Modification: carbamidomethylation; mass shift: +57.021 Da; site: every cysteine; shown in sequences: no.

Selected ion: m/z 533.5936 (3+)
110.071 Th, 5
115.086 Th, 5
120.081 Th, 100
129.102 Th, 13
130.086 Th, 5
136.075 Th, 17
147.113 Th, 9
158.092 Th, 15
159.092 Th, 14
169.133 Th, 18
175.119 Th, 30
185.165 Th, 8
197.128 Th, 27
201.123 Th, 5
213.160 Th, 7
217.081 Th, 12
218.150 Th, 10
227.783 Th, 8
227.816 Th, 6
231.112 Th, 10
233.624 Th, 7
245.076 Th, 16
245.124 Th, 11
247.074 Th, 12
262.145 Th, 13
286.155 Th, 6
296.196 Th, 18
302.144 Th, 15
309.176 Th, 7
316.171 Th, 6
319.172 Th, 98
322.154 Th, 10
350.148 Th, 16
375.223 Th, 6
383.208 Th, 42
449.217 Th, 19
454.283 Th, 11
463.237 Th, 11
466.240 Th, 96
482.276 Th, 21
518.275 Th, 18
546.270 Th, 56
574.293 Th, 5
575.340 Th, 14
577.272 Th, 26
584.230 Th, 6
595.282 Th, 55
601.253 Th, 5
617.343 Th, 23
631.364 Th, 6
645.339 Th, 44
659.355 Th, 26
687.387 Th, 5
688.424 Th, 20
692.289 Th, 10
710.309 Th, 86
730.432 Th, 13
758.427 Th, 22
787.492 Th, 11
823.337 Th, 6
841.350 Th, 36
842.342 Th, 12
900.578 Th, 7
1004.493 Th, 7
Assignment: VPVWYIMDEFGSR
Chance of being right: 99%
Could also be: none found
PTMs: none; Formula: C75H107N17O20S; Calculated monoisotopic mass: 1597.7599 Da; Error: -0.6 ppm; Intensity explained: 81%; Bond coverage: 10 of 12; Source protein: Tubulin--tyrosine ligase-like protein 12 (Ttll12, Q3UDE2); Protein's organism: Mus musculus; Precursor neutral mass: 1597.759 Da
Fragment ions:
F immonium	120.081
Y immonium	136.075
y1-NH3	158.092
W immonium	159.092
a2	169.133
y1	175.119
b2	197.128
int DE-CO	217.081
y4^2	233.624
int DE	245.076
y2-NH3	245.124
int MD	247.074
int VW	286.155
b3	296.196
y3-NH3	302.144
y3	319.172
int WY-CO	322.154
int WY	350.148
int PVW	383.208
y4-NH3	449.217
a4	454.283
int WYI	463.237
y4	466.240
b4	482.276
int PVWY	546.270
y5-H2O	577.272
y5	595.282
a5	617.343
b5	645.339
int PVWYI	659.355
y6	710.309
a6	730.432
b6	758.427
y7-H2O	823.337
y7	841.350
b8	1004.493

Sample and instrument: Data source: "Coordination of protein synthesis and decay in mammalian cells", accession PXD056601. Species sampled: Mus musculus. The protease used was trypsin. Peptides were fragmented with HCD and the spectra were recorded on Orbitrap Exploris 480.